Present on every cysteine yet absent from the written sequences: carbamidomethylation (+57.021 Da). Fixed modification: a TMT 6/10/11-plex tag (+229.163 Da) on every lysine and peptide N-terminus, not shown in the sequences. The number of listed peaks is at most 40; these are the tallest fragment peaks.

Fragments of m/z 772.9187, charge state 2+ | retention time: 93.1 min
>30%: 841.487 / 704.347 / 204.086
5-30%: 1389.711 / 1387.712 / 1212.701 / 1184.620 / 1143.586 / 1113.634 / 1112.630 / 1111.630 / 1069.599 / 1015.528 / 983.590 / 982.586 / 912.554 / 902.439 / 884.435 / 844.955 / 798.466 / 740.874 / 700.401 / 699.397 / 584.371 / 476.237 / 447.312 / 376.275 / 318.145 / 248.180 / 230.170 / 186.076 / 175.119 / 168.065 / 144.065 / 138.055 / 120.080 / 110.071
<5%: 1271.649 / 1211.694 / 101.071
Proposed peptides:
- MDIDPTIQQVR 99%
Formula: C63[13C]4H114N17[15N]O21S
Precursor mass error: -0.2 ppm
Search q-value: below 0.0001
From protein: Keratin, type II cytoskeletal 7 (KRT7, A0ABI8AL73)
Protein's organism: Felis catus
Residues the ladder does not order: I3-D4, P5-I7
Ions assigned: y1 (175.119), y7 (841.487), y9 (1069.599), y10 (1184.620), b2 (476.237), b4 (704.347), b7 (1015.528), b8 (1143.586), b9 (1271.649), b6-18 (884.435), imm(Q) (101.071), whole tag (230.170)

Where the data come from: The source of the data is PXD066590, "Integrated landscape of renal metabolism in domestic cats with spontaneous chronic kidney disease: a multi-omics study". This sample is of Felis catus origin. Recorded for this sample: material: kidney cortex. Protease for the digest: trypsin. Source instrument: Orbitrap Fusion Lumos.